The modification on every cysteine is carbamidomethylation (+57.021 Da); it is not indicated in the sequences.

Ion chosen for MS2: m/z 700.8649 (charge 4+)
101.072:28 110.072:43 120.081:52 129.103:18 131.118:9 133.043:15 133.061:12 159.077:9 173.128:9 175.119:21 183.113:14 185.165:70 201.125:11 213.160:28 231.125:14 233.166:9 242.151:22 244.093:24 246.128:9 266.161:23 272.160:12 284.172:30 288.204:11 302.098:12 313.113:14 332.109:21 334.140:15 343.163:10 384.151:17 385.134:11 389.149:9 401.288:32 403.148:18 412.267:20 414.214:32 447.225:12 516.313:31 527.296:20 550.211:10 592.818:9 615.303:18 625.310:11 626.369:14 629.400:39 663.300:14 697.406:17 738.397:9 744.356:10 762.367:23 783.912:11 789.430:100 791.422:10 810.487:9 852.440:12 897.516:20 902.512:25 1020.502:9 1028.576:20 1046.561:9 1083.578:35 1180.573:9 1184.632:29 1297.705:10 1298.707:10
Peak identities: y2 +HK = 284.172; y3 +K = 412.267; y4 +D = 527.296; y5 +V = 626.369; y6 +A = 697.406; y7 +L = 810.487; y8 +S = 897.516; y10 +GE = 1083.578; y11 +T = 1184.632; y11 2+ = 592.818; y12 +L = 1297.705; y22 3+ = 791.422; b2 +IV = 213.160; b6 = 615.303; b7 +F = 762.367; y1-H2O = 129.103; y2-H2O = 266.161; y15-NH3 2+ = 783.912; b7-H2O = 744.356; a2 = 185.165; int(SAL) = 272.160; int(DDA) = 302.098; int(TDD) = 332.109; int(DAF) = 334.140; int(QVD) = 343.163; int(TDDA) = 403.148; int(DAFL) = 447.225; imm Q = 101.072; imm H = 110.072; imm F = 120.081; y12 isotope = 1298.707
Matches:
- IVTDDAFLQVDQSALTGESLAVDKHK | 99%
Modifications: none
Calculated mass: 2799.4291 Da
Bonds covered: 14 of 25
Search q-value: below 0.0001
Source protein: Plasma membrane ATPase (pma-1, P07038)
Protein's organism: Neurospora crassa
Measured neutral mass: 2799.430 Da
Stretches of unproven order: I1-V2, T3-D4, D5-A6, L8-A14, G17-E18, H25-K26

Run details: The sample comes from Neurospora crassa. Recorded for this sample: strain: FGSC 2489; genotype: wild type; medium: Vogel's salts, pre-grown on 2% sucrose; treatment: D-galacturonic acid + L-rhamnose; dose: 1 mM each; time: 2 minute. Enzyme: trypsin. Data were collected on Q Exactive.